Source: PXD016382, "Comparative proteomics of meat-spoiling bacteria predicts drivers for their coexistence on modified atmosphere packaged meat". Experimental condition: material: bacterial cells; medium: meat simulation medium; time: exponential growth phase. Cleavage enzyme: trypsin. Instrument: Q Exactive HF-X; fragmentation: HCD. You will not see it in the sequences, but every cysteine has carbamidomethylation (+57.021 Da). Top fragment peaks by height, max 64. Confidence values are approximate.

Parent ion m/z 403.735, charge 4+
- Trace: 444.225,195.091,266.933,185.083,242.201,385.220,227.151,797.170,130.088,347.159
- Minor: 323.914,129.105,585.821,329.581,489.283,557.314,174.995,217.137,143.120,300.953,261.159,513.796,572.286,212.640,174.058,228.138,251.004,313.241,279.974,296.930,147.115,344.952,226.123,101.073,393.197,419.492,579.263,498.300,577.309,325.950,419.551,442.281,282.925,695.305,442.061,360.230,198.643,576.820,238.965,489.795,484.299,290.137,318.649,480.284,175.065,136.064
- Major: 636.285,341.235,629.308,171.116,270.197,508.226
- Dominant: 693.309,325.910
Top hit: RIATGSGRPVQEVNK (confidence 99%)
Explained intensity: 26%; Neutral mass: 1610.911 Da
Assignments: 341.235 b3; 270.197 b2; 129.105 y1-18; 585.821 y11^2; 557.314 y10^2; 261.159 y2; 513.796 y9^2; 212.640 b4-18^2; 313.241 a3; 147.115 y1; 101.073 Imm-Q; 498.300 b10^2; 577.309 y11-17^2; 442.281 b4; 360.230 y3; 576.820 y11-18^2; 242.201 a2; 130.088 y1-17
Likely also present: LGGADM(+15.99)AR, charge 2, m/z 403.70; its peaks: 171.116 b2; 228.138 b3; 393.197 y3; 508.226 y4; 579.263 y5; 636.285 y6; 693.309 y7